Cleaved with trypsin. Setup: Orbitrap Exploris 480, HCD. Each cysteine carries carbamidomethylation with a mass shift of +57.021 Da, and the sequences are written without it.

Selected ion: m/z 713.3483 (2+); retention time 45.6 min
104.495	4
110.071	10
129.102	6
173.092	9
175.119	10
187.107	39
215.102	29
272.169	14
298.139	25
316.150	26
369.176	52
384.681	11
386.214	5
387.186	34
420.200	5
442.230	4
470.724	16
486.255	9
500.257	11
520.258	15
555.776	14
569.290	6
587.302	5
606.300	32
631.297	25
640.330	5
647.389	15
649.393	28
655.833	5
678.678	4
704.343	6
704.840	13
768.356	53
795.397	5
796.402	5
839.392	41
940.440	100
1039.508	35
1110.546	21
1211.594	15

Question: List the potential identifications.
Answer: DVTAVTAHMNNPR (confidence 0.99)

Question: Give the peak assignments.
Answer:
940.440: y8
768.356: y6
369.176: b4-H2O
839.392: y7
187.107: a2
1039.508: y9
387.186: b4
606.300: y11^2+
215.102: b2
316.150: b3
298.139: b3-H2O
631.297: y5
1110.546: y10
470.724: y8^2+
1211.594: y11
520.258: y9^2+
272.169: y2
555.776: y10^2+
704.840: precursor-NH3^2+
500.257: y4
384.681: y6^2+
175.119: y1
110.071: immonium H
173.092: int TA
486.255: b5
704.343: precursor-H2O^2+
569.290: b6-H2O
796.402: b8 isotope
795.397: b8
640.330: b7-H2O
386.214: y3
587.302: b6
655.833: y12^2+
420.200: y7^2+

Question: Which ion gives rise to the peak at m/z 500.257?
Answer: The ion y4 accounts for m/z 500.257: the last 4 residues (NNPR), charge 1+.

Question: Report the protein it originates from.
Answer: Gfo/Idh/MocA family oxidoreductase (GAN75_11920, A0A7J5JZU1, Bacteroides thetaiotaomicron), residues 187 to 199; it is shared, with other genes numbering 8.

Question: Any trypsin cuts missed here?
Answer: The peptide contains none.

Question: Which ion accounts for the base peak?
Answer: m/z 940.440 corresponds to y8, i.e. the last 8 residues (TAHMNNPR), charge 1+.